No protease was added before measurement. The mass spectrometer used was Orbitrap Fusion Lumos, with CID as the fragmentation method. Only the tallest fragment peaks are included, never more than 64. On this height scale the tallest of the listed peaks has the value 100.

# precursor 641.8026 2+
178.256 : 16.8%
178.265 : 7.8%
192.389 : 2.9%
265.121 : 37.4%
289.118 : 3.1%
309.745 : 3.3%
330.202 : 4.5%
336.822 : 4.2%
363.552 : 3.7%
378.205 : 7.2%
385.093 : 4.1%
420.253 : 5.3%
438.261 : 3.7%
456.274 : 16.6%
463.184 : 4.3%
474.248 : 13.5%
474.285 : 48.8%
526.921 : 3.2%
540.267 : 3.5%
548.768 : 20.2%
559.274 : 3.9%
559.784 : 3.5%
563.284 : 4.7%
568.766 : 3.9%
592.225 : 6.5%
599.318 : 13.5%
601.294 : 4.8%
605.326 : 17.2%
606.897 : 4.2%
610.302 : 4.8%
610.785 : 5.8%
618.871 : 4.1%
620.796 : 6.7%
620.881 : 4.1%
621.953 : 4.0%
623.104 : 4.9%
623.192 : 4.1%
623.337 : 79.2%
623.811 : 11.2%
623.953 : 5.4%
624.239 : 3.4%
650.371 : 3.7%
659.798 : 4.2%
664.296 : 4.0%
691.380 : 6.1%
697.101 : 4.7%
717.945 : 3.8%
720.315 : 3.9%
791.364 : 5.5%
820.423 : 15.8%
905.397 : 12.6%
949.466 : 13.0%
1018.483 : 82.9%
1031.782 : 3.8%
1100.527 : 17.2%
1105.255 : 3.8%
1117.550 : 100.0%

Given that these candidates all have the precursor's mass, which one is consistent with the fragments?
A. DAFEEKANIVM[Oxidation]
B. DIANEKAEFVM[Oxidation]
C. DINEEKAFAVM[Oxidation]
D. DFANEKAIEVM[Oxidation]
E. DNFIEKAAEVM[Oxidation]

Choose A, DAFEEKANIVM[Oxidation].

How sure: very strong, 99%
What each peak is: 265.12: y2+; 378.21: y3+; 463.18: b4+; 548.77: y9++; 559.27: b10++; 563.28: y5+; 592.23: b5+; 691.38: y6+; 720.32: b6+; 791.36: b7+; 820.42: y7+; 905.40: b8+; 949.47: y8+; 1018.48: b9+; 1100.53: b10-NH3+; 1117.55: b10+